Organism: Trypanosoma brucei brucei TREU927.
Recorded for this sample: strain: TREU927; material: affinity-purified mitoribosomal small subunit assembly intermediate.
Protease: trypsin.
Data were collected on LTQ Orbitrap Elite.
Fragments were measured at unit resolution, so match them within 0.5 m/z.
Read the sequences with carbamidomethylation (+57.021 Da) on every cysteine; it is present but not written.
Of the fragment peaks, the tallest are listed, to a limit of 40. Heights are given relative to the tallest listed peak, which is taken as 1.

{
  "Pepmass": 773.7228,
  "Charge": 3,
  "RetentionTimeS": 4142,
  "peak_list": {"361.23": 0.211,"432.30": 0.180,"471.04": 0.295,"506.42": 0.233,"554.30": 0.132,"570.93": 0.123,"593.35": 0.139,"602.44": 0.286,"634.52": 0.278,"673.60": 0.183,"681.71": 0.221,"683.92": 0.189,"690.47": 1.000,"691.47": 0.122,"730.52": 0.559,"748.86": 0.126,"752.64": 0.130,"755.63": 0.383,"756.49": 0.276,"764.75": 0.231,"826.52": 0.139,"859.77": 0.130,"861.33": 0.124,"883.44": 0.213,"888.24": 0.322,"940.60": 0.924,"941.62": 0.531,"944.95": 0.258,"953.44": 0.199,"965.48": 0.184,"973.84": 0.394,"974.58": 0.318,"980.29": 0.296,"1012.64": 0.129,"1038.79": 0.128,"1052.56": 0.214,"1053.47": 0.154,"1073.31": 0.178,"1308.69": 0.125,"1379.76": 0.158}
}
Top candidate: ENFYGGN(deam)GIVGAQAPLGAGLAWR, fairly high, 90%
Monoisotopic mass: 2318.1444 Da | Error: +0.9 ppm | Explained intensity: 75% | Organism: Trypanosoma brucei | Observed mass: 2318.147 Da
Ion assignments: 361.23 (y2); 432.30 (y3); 602.44 (y5); 673.60 (y6); 730.52 (y7); 940.60 (y9); 471.04 (y9++); 506.42 (y10++); 634.52 (y13++); 683.92 (y14++); 883.44 (y19++); 965.48 (y20++); 1038.79 (y21++); 554.30 (b4); 953.44 (b9); 1052.56 (b10); 1308.69 (b13); 1379.76 (b14); 690.47 (b14++); 859.77 (b18++); 888.24 (b19++); 944.95 (b20++); 980.29 (b21++); 1073.31 (b22++); 593.35 (b5-H2O); 826.52 (y17++ or y8-NH3); 941.62 (y9 isotope); 1053.47 (b10 isotope)